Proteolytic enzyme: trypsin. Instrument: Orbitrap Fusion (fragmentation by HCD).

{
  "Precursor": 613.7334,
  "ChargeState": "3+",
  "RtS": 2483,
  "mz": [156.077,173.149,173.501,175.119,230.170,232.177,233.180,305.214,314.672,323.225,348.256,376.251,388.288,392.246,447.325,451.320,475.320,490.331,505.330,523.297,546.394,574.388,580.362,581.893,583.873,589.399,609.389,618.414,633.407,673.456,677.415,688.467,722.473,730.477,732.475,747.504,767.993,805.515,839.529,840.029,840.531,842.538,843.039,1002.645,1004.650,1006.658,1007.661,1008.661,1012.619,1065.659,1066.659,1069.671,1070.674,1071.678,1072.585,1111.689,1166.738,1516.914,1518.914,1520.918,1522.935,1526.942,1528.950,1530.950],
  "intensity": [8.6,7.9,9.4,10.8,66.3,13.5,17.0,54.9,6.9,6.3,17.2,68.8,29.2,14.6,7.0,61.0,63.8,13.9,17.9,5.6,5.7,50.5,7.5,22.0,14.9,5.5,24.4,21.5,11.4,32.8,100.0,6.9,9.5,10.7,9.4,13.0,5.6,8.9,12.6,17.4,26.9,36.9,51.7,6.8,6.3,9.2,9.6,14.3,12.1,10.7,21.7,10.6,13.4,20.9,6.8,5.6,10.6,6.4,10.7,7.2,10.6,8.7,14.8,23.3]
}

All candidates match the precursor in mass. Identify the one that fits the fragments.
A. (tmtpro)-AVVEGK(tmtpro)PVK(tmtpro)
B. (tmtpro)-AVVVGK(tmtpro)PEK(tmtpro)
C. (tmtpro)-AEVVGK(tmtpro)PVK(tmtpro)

Selected: B, (tmtpro)-AVVVGK(tmtpro)PEK(tmtpro).

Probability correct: 0.99
Peak assignments: 305.214 is tag ion, 348.256 is a(1), 376.251 is b(1), 447.325 is a(2), 451.320 is y(1), 475.320 is b(2), 546.394 is a(3), 574.388 is b(3), 580.362 is y(2), 581.893 is b(6)++, 583.873 is y(5)++, 589.399 is int. VGK(tmtpro), 633.407 is y(6)++, 673.456 is b(4), 677.415 is y(3), 688.467 is int. VVGK(tmtpro), 730.477 is b(5), 732.475 is y(8)++, 1166.738 is y(5)